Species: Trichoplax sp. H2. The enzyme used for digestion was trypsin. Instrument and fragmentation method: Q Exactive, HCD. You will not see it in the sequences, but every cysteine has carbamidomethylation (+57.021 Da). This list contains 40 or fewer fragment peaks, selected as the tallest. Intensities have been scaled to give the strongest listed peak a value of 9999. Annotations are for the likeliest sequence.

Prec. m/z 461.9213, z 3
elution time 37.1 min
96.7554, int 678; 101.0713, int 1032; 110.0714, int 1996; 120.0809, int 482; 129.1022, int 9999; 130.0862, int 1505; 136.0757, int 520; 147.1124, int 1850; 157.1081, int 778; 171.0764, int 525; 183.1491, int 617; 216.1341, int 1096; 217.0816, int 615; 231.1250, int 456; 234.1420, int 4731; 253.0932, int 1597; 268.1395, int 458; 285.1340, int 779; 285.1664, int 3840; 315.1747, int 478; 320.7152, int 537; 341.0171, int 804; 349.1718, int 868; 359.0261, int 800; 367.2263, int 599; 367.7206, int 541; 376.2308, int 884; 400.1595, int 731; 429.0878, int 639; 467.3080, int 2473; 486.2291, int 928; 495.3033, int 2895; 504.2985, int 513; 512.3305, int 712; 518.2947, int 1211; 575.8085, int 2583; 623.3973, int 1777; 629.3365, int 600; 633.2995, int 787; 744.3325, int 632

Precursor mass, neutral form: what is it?
1382.742 Da = 3 × (m/z − 1.00728).

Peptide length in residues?
Length: 11 residues.

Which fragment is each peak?
y1 +K at 147.11; y2 +S at 234.14; y3 +D at 349.17; y4 +H at 486.23; y5 +F at 633.30; b2 +RQ at 285.17; b4 +PI at 495.30; b5 +K at 623.40; b6^2 +Q at 376.23; b8^2 +FH at 518.29; b9^2 +D at 575.81; y1-H2O at 129.10; y1-NH3 at 130.09; y2-H2O at 216.13; y6-NH3 at 744.33; b2-NH3 at 268.14; b6-H2O^2 at 367.23; b6-NH3^2 at 367.72; a4 at 467.31; int. HD at 253.09; int. FH at 285.13; int. FHD at 400.16; Imm-Q at 101.07; Imm-H at 110.07; Imm-F at 120.08

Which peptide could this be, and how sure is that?
RQPIKQFHDSK
Match probability: 0.99
Alternatives: -

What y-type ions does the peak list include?
y1, y2, y3, y4 and y5.

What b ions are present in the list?
b2, b4, b5, b6, b8 and b9.

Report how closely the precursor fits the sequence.
By calculation the m/z is 461.9212, which means an error of +0.1 ppm.

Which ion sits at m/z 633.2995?
The ion y5 gives the peak at m/z 633.2995; it corresponds to the last 5 residues (FHDSK), charge 1+.